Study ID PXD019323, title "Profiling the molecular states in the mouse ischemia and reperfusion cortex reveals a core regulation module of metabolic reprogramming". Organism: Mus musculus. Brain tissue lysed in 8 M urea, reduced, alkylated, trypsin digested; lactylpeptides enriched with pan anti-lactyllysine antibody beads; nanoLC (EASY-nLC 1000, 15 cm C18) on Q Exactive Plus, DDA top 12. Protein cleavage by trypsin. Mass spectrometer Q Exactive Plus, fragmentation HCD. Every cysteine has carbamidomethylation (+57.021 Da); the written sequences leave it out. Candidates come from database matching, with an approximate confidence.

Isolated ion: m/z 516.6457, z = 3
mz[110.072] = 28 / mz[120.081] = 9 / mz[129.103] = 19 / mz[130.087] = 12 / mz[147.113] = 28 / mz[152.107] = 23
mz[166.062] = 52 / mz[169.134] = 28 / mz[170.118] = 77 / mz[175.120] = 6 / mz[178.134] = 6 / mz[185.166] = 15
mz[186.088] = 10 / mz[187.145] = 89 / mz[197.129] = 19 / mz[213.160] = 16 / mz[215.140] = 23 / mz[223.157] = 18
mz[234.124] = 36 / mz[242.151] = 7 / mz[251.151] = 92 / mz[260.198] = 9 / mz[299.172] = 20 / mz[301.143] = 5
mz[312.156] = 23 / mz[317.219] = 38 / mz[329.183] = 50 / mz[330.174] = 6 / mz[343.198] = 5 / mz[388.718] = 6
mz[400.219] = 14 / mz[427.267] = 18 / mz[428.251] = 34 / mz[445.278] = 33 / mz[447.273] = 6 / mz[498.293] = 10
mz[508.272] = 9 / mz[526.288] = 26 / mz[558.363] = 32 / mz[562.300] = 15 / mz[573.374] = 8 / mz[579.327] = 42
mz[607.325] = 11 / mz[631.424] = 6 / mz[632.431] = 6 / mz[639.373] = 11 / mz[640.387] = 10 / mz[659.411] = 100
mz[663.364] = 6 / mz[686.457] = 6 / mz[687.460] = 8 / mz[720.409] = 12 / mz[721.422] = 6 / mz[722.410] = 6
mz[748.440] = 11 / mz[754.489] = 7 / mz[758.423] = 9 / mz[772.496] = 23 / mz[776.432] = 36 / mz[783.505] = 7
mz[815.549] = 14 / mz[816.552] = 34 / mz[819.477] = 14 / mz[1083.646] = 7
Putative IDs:
1. IHPVDK(hib)LTIQGLK, probable, 90%
Mods: hydroxyisobutyrylation on K6
Elemental formula: C71H122N18O20
Matched intensity: 50%
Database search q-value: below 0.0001
Source protein: Aconitate hydratase, mitochondrial (Aco2, Q99KI0)
Protein positions: 718-730
Organism: Mus musculus
Precursor neutral mass: 1546.915 Da
Explained peaks: 110.072 imm(H); 129.103 y1-H2O; 130.087 y1-NH3; 147.113 y1; 223.157 a2; 251.151 b2; 260.198 y2; 299.172 internal-IQG; 312.156 internal-PVD; 317.219 y3; 343.198 internal-TIQ; 388.718 b6 2+; 400.219 internal-TIQG; 427.267 y4-H2O; 428.251 y4-NH3; 445.278 y4; 447.273 b4; 526.288 internal-PVDK(hib); 558.363 y5; 562.300 b5; 639.373 internal-PVDK(hib)L; 640.387 y11-H2O 2+; 659.411 y6; 748.440 a6; 754.489 y7-H2O; 758.423 b6-H2O; 772.496 y7; 776.432 b6; 1083.646 y9-H2O